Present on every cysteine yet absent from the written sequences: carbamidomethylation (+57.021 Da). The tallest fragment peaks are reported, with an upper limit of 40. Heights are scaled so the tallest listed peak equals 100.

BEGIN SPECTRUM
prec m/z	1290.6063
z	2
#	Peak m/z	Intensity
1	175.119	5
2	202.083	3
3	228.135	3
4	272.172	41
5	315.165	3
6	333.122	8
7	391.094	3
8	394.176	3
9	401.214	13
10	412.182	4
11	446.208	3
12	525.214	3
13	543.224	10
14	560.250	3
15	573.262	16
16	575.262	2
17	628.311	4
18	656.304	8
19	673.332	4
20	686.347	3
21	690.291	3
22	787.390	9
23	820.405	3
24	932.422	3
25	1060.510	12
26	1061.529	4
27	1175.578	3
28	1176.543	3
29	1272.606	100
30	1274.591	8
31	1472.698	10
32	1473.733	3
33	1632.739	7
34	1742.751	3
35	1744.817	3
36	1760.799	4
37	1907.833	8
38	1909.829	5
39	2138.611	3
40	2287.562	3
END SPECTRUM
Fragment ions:
175.119  y1+
272.172  y2+
401.214  y3+
573.262  y5+
686.347  y6+
787.390  y7+
1060.510  y10+
1272.606  y12+
1472.698  y14+
1632.739  y15+
1760.799  y16+
228.135  b3+
315.165  b4+
560.250  b6+
673.332  b7+
820.405  b8+
412.182  b5-NH3+
543.224  b6-NH3+
656.304  b7-NH3+
202.083  internal-SN
333.122  internal-SNM
446.208  internal-LSNM
Candidate: GGLSNMLFQCSLPDTTATLGDEPR
Match confidence: 99%
Mods: only the fixed ones
Calculated mass: 2579.1996 Da
Explained intensity: 80%
Cleavages seen: 15 of 23
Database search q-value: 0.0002
Taxon: Homo sapiens
Precursor neutral mass: 2579.198 Da
Stretches of unproven order: G1-L3, N5-M6, S11-L12, P13-D14, T15-A17, G20-D21

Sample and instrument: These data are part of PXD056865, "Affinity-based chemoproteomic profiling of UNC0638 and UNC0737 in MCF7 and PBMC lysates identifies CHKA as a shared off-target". The specimen is from Homo sapiens. Recorded for this sample: strain: MCF7; material: whole cell lysate; extract: affinity pull-down on immobilised UNC0965 (biotinylated UNC0638). Enzymatic digestion was performed using trypsin. MS used: Q Exactive. Note that fragments of known charge are reported as if singly charged.